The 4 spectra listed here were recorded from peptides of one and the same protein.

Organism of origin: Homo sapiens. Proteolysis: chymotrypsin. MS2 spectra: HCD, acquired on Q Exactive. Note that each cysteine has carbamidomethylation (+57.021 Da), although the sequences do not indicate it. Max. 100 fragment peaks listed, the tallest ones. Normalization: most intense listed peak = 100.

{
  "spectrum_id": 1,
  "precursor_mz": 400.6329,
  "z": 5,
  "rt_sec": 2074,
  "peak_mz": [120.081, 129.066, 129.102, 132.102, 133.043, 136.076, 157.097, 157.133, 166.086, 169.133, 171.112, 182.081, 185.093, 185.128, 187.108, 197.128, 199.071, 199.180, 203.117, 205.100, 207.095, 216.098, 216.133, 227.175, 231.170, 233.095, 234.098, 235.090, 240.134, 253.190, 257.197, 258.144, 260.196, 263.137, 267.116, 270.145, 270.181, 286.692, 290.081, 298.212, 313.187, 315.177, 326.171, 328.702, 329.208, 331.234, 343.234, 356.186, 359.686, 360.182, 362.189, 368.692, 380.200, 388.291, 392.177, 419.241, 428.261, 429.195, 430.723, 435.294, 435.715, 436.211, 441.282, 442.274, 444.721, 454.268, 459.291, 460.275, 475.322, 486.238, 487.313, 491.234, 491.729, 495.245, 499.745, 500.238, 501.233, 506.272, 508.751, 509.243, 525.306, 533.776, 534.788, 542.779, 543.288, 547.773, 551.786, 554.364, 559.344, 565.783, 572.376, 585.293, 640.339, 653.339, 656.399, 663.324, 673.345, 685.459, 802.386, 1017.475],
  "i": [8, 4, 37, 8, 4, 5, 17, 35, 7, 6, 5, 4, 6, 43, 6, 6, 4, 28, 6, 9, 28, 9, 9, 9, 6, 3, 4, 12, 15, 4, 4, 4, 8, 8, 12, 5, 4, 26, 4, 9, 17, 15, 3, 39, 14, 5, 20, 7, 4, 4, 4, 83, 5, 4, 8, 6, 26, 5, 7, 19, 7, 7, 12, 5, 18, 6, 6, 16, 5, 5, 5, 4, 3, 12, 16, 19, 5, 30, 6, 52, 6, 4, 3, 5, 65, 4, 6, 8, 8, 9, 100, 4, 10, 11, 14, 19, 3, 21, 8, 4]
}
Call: TNKRVCEEIAIIPSKKL
Assignment confidence: confident, 99%
Fragment annotation: 132.102 y1, 133.043 immonium C(cam), 199.071 b2-NH3, 216.098 b2, 260.196 y2, 286.692 y5 2+, 298.212 internal-IAI, 313.187 internal-PSK, 343.234 y6 2+, 380.200 b6 2+, 388.291 y3, 435.294 y8 2+, 435.715 b7-H2O 2+, 436.211 b7-NH3 2+, 441.282 internal-PSKK, 444.721 b7 2+, 475.322 y4, 500.238 b8-H2O 2+, 509.243 b8 2+, 554.364 y5-H2O, 565.783 b9 2+, 572.376 y5, 685.459 y6, 1017.475 b8

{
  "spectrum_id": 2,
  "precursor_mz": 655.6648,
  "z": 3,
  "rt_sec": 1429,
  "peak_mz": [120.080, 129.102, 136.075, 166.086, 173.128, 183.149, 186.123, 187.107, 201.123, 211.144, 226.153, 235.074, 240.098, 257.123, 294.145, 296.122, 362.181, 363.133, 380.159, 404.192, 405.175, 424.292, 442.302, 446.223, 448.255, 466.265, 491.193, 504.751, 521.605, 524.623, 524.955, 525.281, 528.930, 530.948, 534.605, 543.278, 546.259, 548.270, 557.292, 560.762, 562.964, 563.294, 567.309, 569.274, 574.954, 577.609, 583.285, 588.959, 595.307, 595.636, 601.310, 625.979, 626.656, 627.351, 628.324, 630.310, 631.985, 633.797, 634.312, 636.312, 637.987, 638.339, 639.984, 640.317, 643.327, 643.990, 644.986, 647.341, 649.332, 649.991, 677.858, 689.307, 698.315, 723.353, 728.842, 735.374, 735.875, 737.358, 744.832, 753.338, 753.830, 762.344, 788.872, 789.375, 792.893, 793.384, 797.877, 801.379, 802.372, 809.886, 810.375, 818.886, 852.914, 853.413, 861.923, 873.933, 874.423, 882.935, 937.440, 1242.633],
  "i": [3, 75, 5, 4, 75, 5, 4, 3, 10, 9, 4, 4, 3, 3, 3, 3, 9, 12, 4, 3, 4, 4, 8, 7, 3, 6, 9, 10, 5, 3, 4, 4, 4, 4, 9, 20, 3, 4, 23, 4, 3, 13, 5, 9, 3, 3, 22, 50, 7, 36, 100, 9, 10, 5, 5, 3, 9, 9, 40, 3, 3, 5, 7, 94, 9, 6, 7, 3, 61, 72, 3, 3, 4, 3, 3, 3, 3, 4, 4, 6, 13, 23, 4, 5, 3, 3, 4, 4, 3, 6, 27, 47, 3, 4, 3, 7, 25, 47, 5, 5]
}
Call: SIKLQEEERERRDNY
Assignment confidence: confident, 99%
Fragment annotation: 136.075 immonium Y, 173.128 a2, 201.123 b2, 296.122 y2, 362.181 y5 2+, 424.292 b4-H2O, 442.302 b4, 504.751 y7 2+, 546.259 y12 3+, 560.762 y8-NH3 2+, 569.274 y8 2+, 588.959 y13 3+, 626.656 y14 3+, 633.797 y9 2+, 649.991 p-NH3 3+, 689.307 y10-H2O 2+, 698.315 y10 2+, 723.353 y5, 753.338 y11-H2O 2+, 753.830 y11-NH3 2+, 762.344 y11 2+, 809.886 y12-H2O 2+, 810.375 y12-NH3 2+, 818.886 y12 2+, 873.933 y13-H2O 2+, 874.423 y13-NH3 2+, 882.935 y13 2+, 1242.633 b10

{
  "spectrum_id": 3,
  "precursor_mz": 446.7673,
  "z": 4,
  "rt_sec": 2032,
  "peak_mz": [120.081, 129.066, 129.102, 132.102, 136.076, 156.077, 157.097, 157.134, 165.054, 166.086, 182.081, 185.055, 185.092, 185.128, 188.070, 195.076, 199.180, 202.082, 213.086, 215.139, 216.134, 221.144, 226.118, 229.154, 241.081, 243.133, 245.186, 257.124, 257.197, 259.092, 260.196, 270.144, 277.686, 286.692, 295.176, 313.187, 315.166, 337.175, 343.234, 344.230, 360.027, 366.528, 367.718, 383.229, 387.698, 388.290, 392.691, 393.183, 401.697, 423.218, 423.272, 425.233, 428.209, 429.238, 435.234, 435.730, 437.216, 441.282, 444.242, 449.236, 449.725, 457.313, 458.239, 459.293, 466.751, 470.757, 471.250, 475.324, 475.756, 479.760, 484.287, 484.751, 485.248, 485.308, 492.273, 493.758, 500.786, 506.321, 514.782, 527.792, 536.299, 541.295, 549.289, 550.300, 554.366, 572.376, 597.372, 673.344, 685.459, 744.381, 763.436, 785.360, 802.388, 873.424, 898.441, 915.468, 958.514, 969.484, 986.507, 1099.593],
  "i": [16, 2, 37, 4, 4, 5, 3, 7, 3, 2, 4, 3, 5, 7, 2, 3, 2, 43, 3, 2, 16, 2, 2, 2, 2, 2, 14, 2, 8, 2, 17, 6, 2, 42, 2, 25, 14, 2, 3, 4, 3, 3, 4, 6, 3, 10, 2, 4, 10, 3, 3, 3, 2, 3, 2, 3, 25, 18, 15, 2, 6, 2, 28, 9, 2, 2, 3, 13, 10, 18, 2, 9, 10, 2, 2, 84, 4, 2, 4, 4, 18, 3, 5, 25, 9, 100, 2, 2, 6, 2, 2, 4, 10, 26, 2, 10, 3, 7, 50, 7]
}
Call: KRVCEEIAIIPSKKL
Assignment confidence: confident, 99%
Fragment annotation: 132.102 y1, 157.097 internal-PS-CO, 157.134 internal-IA-CO, 185.092 internal-PS, 185.128 internal-IA, 215.139 internal-EI-CO, 216.134 internal-SK, 241.081 internal-EE-H2O, 243.133 internal-EI, 257.197 internal-KK, 259.092 internal-EE, 260.196 y2, 277.686 y5-H2O 2+, 286.692 y5 2+, 295.176 internal-PSK-H2O, 313.187 internal-PSK, 337.175 b5 2+, 343.234 y6 2+, 344.230 internal-SKK, 388.290 y3, 392.691 b6-H2O 2+, 393.183 b6-NH3 2+, 401.697 b6 2+, 441.282 internal-PSKK, 449.236 b7-H2O 2+, 449.725 b7-NH3 2+, 457.313 y4-H2O, 458.239 b7 2+, 475.324 y4, 484.751 b8-H2O 2+, 485.248 b8-NH3 2+, 493.758 b8 2+, 541.295 b9-H2O 2+, 550.300 b9 2+, 554.366 y5-H2O, 572.376 y5, 673.344 b5, 685.459 y6, 785.360 b6-NH3, 802.388 b6, 898.441 b7-NH3, 915.468 b7, 958.514 a8, 969.484 b8-NH3, 986.507 b8, 1099.593 b9

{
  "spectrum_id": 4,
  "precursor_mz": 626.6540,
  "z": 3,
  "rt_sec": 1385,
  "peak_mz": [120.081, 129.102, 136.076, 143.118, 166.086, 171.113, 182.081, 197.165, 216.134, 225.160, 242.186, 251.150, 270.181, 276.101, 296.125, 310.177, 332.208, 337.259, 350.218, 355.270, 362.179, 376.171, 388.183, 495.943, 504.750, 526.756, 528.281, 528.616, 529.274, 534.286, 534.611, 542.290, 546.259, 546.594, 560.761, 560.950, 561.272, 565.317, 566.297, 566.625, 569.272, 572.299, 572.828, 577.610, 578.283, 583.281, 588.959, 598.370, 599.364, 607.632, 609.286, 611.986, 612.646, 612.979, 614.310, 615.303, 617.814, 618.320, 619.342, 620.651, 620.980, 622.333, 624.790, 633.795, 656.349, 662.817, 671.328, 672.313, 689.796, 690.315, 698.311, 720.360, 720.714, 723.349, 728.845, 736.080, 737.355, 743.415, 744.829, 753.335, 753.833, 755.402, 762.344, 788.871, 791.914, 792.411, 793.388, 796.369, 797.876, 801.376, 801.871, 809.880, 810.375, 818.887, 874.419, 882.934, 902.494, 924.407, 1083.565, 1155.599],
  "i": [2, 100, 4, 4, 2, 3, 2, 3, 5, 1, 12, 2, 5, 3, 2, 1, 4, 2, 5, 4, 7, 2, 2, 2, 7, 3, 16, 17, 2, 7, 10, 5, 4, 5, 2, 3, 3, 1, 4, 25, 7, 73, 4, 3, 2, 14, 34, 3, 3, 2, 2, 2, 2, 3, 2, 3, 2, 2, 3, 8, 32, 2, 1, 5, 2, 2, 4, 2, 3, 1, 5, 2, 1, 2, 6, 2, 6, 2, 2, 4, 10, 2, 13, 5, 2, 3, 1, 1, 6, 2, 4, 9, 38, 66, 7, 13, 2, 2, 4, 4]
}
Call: IKLQEEERERRDNY
Assignment confidence: confident, 99%
Fragment annotation: 136.076 immonium Y, 182.081 y1, 225.160 b2-NH3, 242.186 b2, 296.125 y2, 337.259 b3-H2O, 355.270 b3, 362.179 y5 2+, 504.750 y7 2+, 546.259 y12 3+, 546.594 y12 3+ 13C, 560.761 y8-NH3 2+, 569.272 y8 2+, 588.959 y13 3+, 620.651 p-H2O 3+, 620.980 p-NH3 3+, 624.790 y9-H2O 2+, 633.795 y9 2+, 656.349 b10 2+, 689.796 y10-NH3 2+, 698.311 y10 2+, 723.349 y5, 753.335 y11-H2O 2+, 753.833 y11-NH3 2+, 762.344 y11 2+, 791.914 b12 2+, 792.411 b12 2+ 13C, 809.880 y12-H2O 2+, 810.375 y12-NH3 2+, 818.887 y12 2+, 874.419 y13-NH3 2+, 882.934 y13 2+, 1155.599 b9

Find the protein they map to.
Small ribosomal subunit protein eS17 (RPS17, P08708).

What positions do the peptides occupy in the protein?
TNKRVCEEIAIIPSKKL (30-46), KRVCEEIAIIPSKKL (32-46), SIKLQEEERERRDNY (70-84), IKLQEEERERRDNY (71-84).

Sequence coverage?
Sequence coverage is 24% (32 of 135 residues).